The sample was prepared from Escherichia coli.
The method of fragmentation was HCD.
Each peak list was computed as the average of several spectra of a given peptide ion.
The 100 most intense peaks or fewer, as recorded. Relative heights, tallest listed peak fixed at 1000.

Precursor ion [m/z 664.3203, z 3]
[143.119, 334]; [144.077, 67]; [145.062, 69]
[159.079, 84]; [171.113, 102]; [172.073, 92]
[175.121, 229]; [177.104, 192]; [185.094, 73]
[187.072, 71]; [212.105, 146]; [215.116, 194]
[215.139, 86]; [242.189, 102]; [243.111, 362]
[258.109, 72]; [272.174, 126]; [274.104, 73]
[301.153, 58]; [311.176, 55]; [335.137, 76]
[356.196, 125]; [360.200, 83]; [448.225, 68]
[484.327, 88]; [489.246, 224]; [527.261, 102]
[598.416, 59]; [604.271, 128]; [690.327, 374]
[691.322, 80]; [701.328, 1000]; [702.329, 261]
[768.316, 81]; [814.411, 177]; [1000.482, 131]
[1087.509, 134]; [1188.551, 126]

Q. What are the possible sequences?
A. (cam)-NAIGNYITSGELPDENAR
Certainty: 0.99

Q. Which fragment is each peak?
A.
m/z 143.119: int. IG-CO
m/z 144.077: a1
m/z 145.062: int. SG
m/z 159.079: int. GE-CO
m/z 171.113: int. IG
m/z 172.073: b1
m/z 175.121: y1
m/z 187.072: int. GE
m/z 215.116: a2
m/z 215.139: int. IT
m/z 243.111: b2
m/z 274.104: int. SGE
m/z 335.137: int. GNY
m/z 356.196: b3
m/z 360.200: y3
m/z 448.225: int. IGNY
m/z 489.246: y4
m/z 527.261: b5
m/z 604.271: y5
m/z 690.327: b6
m/z 691.322: b6 isotope
m/z 701.328: y6
m/z 702.329: y6 isotope
m/z 814.411: y7
m/z 1000.482: y9
m/z 1087.509: y10
m/z 1188.551: y11

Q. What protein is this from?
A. AMP nucleosidase (amn, P0AE12), residues 30 to 47.

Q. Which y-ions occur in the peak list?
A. y1, y3, y4, y5, y6, y7, y9, y10 and y11.

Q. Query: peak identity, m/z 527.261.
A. The peak at m/z 527.261 is b5: the first 5 residues (NAIGN), charge 1+.

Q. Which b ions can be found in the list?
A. b1, b2, b3, b5 and b6.